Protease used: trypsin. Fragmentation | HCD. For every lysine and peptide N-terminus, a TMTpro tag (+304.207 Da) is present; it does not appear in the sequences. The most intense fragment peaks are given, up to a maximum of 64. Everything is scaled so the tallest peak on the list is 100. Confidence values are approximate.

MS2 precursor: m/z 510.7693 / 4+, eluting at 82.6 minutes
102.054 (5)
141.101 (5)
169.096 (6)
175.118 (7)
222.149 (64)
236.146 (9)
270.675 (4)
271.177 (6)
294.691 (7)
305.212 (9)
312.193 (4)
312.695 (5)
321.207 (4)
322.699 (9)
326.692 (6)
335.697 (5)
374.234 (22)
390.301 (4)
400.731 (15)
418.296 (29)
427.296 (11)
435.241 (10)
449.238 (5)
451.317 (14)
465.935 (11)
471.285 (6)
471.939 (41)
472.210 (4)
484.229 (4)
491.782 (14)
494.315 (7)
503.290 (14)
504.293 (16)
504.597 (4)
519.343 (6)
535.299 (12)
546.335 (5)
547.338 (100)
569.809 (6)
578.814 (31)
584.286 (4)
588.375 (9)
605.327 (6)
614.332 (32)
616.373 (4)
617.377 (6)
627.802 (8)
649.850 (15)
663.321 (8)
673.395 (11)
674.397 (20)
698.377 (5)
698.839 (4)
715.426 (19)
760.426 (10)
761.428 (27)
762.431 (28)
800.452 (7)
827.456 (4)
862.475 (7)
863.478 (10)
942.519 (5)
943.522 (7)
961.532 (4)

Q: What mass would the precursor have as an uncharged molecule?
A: By the relation M = (m/z − 1.00728) × 4, M is 2039.048 Da.

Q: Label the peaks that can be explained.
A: 102.054 (imm. E); 141.101 (int PA-28); 169.096 (int PA); 294.691 (y2^2); 305.212 (cleaved tag); 390.301 (a1); 400.731 (y4^2); 418.296 (b1); 435.241 (y5-98^2); 451.317 (y1); 484.229 (y5^2); 491.782 (y6-98^2); 519.343 (a2); 535.299 (y7-98^2); 547.338 (b2); 578.814 (y8-98^2); 584.286 (y7^2); 588.375 (y2); 614.332 (y9-98^2); 627.802 (y8^2); 649.850 (y10-98^2); 663.321 (y9^2); 698.377 (y11-98^2); 698.839 (y10^2); 715.426 (b4); 800.452 (y4); 942.519 (b7-18)

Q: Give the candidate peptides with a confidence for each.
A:
* LEPAASSLS[Phospho]PDHK (almost certain, 99%)

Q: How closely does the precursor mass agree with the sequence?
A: The error is -5.1 ppm, given a calculated m/z of 510.7719.